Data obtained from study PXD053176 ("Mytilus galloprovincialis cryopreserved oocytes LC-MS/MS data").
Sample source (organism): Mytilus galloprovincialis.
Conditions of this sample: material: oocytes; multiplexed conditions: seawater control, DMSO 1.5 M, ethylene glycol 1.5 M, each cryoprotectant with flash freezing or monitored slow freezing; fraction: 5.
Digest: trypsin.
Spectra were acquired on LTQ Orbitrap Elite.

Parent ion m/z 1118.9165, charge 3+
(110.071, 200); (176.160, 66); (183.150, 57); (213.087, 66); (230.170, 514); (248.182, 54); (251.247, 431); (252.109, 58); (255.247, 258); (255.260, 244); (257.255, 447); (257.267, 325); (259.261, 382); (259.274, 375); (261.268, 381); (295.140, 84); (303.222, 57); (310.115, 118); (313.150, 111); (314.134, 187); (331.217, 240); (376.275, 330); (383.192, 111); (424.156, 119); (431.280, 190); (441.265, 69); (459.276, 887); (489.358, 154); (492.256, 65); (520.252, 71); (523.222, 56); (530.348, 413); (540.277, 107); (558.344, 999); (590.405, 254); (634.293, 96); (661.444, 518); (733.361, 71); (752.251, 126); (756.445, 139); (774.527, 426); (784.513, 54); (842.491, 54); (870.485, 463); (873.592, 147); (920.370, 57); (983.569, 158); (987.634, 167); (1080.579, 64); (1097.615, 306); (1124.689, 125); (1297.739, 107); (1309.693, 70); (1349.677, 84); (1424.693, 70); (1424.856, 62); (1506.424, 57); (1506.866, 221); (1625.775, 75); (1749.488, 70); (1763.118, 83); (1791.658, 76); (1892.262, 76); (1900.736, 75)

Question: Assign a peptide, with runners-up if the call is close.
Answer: [TMT6plex]-TQVPTNLNPDTYC[Carbamidomethyl]DPLGDHNVIATIK[TMT6plex] (prob. 99%)

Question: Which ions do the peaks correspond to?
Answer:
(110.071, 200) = immonium H; (176.160, 66) = ?; (183.150, 57) = ?; (213.087, 66) = internal-PD; (230.170, 514) = tag ion; (248.182, 54) = ?; (251.247, 431) = ?; (252.109, 58) = internal-HN; (255.247, 258) = ?; (255.260, 244) = ?; (257.255, 447) = ?; (257.267, 325) = ?; (259.261, 382) = ?; (259.274, 375) = ?; (261.268, 381) = ?; (295.140, 84) = internal-PTN-H2O; (303.222, 57) = a1; (310.115, 118) = internal-GDH; (313.150, 111) = internal-PTN; (314.134, 187) = internal-PDT; (331.217, 240) = b1; (376.275, 330) = y1; (383.192, 111) = internal-DPLG; (424.156, 119) = internal-GDHN; (431.280, 190) = a2; (441.265, 69) = b2-H2O; (459.276, 887) = b2; (489.358, 154) = y2; (492.256, 65) = ?; (520.252, 71) = internal-PLGDH; (523.222, 56) = ?; (530.348, 413) = a3; (540.277, 107) = internal-PTNLN; (558.344, 999) = b3; (590.405, 254) = y3; (634.293, 96) = internal-PLGDHN; (661.444, 518) = y4; (733.361, 71) = ?; (752.251, 126) = internal-PDTYC[Carbamidomethyl]D; (756.445, 139) = b5; (774.527, 426) = y5; (784.513, 54) = ?; (842.491, 54) = a6; (870.485, 463) = b6; (873.592, 147) = y6; (920.370, 57) = ?; (983.569, 158) = b7; (987.634, 167) = y7; (1080.579, 64) = b8-NH3; (1097.615, 306) = b8; (1124.689, 125) = y8; (1297.739, 107) = ?; (1309.693, 70) = b10; (1349.677, 84) = ?; (1424.693, 70) = b24-H2O++; (1424.856, 62) = ?; (1506.424, 57) = ?; (1506.866, 221) = y12; (1625.775, 75) = ?; (1749.488, 70) = ?; (1763.118, 83) = ?; (1791.658, 76) = ?; (1892.262, 76) = ?; (1900.736, 75) = ?

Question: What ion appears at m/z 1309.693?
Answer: Assignment for m/z 1309.693: b10, i.e. the first 10 residues (TQVPTNLNPD), charge 1+.

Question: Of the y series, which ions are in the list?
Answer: y1, y2, y3, y4, y5, y6, y7, y8 and y12.